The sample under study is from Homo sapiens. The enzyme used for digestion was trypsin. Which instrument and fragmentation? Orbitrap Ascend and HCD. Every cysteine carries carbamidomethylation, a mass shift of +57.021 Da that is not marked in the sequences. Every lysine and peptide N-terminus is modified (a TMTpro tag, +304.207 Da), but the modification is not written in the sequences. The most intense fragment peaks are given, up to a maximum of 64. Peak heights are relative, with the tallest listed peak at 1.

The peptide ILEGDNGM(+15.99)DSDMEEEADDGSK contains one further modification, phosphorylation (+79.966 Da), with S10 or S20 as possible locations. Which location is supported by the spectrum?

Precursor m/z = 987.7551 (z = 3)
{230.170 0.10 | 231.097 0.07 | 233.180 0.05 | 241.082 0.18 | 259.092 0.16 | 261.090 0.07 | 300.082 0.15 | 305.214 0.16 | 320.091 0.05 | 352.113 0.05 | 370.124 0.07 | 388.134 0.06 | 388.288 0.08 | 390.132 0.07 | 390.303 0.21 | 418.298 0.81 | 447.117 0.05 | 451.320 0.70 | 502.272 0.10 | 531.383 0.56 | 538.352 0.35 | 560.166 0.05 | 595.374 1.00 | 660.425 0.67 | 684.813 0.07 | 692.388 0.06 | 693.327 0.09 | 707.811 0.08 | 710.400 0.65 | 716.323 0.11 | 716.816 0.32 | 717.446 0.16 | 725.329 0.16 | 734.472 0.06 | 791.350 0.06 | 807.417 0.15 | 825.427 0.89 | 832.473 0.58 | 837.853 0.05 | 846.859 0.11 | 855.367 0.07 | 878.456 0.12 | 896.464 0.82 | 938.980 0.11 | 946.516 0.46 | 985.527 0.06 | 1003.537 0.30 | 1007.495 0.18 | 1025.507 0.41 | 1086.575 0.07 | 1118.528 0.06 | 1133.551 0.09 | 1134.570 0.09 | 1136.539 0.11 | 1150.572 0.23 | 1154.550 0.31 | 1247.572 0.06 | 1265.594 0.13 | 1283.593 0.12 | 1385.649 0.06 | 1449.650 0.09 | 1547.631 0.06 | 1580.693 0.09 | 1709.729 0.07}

Modification site S10, peptide ILEGDNGM(+15.99)DS(+79.97)DMEEEADDGSK. Placement on S10 fits y_3 at 595.374, y_5 at 825.427 and y_6 at 896.464; placement on S20 does not.

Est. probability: 0.99
Marked peaks:
y_3: 595.374
y_5: 825.427
y_6: 896.464
b_1: 418.298
y_1: 451.320
b_3: 660.425
y_4: 710.400
b_5: 832.473
b_2: 531.383
b_6: 946.516
y_7: 1025.507
y_2: 538.352
y_8: 1154.550
b_7: 1003.537
b_8: 1150.572
a_1: 390.303
internal-EE-18: 241.082
y_7-18: 1007.495
whole tag: 305.214
b_4: 717.446
internal-EE: 259.092
y_5-18: 807.417
b_9: 1265.594
y_9: 1283.593
y_6-18: 878.456
y_8-18: 1136.539
b_11-98: 1449.650
b_8-17: 1133.551
b_12-98: 1580.693
internal-EEE-18: 370.124
internal-ME: 261.090
internal-MEE: 390.132
b_8-64: 1086.575
internal-EE-28: 231.097
b_13-98: 1709.729
b_11: 1547.631
b_7-18: 985.527
y_4-18: 692.388
internal-EEE: 388.134
internal-GM(+15.99)D: 320.091